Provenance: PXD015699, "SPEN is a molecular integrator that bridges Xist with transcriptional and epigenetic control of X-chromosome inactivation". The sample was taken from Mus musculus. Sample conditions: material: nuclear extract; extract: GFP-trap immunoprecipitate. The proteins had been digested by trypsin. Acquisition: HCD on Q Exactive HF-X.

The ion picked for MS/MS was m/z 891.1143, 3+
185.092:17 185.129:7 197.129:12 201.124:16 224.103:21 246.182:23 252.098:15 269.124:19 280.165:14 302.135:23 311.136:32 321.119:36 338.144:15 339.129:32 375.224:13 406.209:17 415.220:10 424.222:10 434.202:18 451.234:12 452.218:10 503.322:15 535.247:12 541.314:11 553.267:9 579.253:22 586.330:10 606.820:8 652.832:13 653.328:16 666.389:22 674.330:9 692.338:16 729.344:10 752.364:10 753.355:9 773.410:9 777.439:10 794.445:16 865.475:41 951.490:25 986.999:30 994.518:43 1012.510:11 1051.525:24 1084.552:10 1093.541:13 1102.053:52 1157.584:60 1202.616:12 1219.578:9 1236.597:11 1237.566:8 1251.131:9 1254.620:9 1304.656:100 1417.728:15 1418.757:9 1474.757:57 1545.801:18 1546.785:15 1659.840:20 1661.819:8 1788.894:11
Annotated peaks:
y10+: 1304.656
y9+: 1157.584
y12+: 1474.757
y19++: 1102.053
y8+: 994.518
y7+: 865.475
b4-NH3+: 339.129
y17++: 986.999
y16++: 951.490
y18++: 1051.525
y2+: 246.182
int TEA: 302.135
y5+: 666.389
y14+: 1659.840
b3+: 269.124
y13+: 1545.801
int PS: 185.092
y6+: 794.445
y10++ M+1: 653.328
int SL: 201.124
y4+: 503.322
y11+: 1417.728
b3-NH3+: 252.098
b4-H2O+: 338.144
y3+: 375.224
y10++: 652.832
y19-NH3++: 1093.541
b5-H2O+: 451.234
y15+: 1788.894
b10+: 1012.510
b13-H2O+: 1236.597
int IFY: 424.222
b8-H2O+: 752.364
int LTEA: 415.220
b5-NH3+: 452.218
b13+: 1254.620
y13++: 773.410
b6-NH3+: 553.267
b8-NH3+: 753.355
b13-NH3+: 1237.566
int AL: 185.129
Candidate: NGPSLTEALENAGIFYEAQYKEVK
Confidence in the match: 0.99
Chemical formula: C120H183N29O40
Error: +1.3 ppm
Cleavages seen: 19 of 23
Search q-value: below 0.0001
Measured neutral mass: 2670.321 Da
Order not fixed by the main ion series: N1-P3, S4-L5, V23-K24